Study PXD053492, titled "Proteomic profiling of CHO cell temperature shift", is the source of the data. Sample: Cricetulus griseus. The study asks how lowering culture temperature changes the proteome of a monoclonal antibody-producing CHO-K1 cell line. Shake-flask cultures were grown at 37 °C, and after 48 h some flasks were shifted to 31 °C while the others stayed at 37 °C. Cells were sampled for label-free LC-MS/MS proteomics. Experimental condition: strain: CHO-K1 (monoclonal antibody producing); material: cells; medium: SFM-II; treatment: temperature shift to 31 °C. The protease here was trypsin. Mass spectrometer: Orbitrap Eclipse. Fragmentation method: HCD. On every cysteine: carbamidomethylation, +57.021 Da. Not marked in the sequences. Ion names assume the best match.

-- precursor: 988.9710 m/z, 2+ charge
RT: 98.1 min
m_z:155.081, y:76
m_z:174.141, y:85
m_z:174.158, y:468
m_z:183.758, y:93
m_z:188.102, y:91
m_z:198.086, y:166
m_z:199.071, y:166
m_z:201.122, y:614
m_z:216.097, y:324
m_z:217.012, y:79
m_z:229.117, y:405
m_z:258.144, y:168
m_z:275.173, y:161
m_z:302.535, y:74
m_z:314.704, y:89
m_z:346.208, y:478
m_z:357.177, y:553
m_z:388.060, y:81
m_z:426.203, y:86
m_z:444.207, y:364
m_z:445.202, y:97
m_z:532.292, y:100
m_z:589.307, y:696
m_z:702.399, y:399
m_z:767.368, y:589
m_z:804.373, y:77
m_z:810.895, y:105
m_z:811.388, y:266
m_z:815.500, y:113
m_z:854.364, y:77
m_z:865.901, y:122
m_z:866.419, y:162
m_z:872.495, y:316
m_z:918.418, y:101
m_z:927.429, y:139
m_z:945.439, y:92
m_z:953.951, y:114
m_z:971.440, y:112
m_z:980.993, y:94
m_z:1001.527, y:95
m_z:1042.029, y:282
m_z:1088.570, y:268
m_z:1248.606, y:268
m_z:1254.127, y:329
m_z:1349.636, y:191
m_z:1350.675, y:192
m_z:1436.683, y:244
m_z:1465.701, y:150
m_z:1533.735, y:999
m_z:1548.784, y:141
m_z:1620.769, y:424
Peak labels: y2 275.173, y3 346.208, y4 532.292, y5 589.307, y6 702.399, y8 872.495, y9 1001.527, y10 1088.570, y11 1248.606, y12 1349.636, y13 1436.683, y14 1533.735, y14^2 767.368, y15 1620.769, y15^2 810.895, b2 229.117, b3 357.177, b4 444.207, y2-NH3 258.144, y16-H2O^2 865.901, y16-NH3^2 866.419, b4-H2O 426.203, a2 201.122, int. QS-CO 188.102, int. QS-H2O 198.086, int. QS 216.097
Top hit: DIQSPSTCSEGLLGWAQK (confidence 99%)
Mods: only the fixed ones
Elemental formula: C84H133N23O30S
Bonds covered: 14 of 17
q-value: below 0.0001
Measured neutral mass: 1975.927 Da
Order not shown by the fragments: D1-I2, G11-L12, Q17-K18